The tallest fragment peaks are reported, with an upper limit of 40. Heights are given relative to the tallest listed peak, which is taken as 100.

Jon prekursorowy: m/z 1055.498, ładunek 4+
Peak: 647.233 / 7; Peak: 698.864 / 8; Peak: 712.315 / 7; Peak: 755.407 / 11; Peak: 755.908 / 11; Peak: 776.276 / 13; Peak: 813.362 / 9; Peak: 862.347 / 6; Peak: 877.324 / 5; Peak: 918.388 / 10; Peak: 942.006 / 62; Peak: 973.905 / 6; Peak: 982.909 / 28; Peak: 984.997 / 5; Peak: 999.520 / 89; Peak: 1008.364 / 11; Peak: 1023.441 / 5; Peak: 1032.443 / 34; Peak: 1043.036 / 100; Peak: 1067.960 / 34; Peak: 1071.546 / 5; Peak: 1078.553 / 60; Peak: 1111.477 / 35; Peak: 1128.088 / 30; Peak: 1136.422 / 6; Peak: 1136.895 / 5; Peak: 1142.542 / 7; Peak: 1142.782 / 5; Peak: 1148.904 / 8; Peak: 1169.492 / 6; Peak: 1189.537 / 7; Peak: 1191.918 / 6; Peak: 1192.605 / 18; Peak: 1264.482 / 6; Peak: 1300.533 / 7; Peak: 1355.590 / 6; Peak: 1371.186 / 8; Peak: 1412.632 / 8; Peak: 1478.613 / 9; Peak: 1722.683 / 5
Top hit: EMDGDVETMQQTIEDLEVASDPLYLPDPDPTKFPINR, probability 90%
Elemental formula: C183H284N44O66S2 | Explained intensity: 65% | Bonds covered: 16 of 36 | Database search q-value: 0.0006 | Protein match: DCC-interacting protein 13-alpha (Appl1, Q8K3H0) | Protein's organism: Mus musculus | Measured neutral mass: 4217.963 Da | Residues the ladder does not order: E1-V6, T12-I13, E14-D15, P22-Y24, P26-R37
Annotation:
y12++: 698.864
y13++ +L: 755.407
y16++ +PLY: 942.006
y17++ +D: 999.520
y18++ +S: 1043.036
y19++ +A: 1078.553
y20++ +V: 1128.088
y21++ +E: 1192.605
y24++ +EDL: 1371.186
b6: 647.233
b7 +E: 776.276
b8 +T: 877.324
b9 +M: 1008.364
b10 +Q: 1136.422
b11 +Q: 1264.482
b13 +TI: 1478.613
b15 +ED: 1722.683
y13++ isotope: 755.908

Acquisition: The sample under study is from Mus musculus. Conditions of this sample: strain: mouse embryonic stem cells; material: nuclear extract; treatment: DSSO cross-linking; extract: anti-ARID1A immunoprecipitation, high-pH reversed-phase fractionated. The peptides result from digestion with trypsin. How were the spectra acquired? On Orbitrap Fusion Lumos, using CID.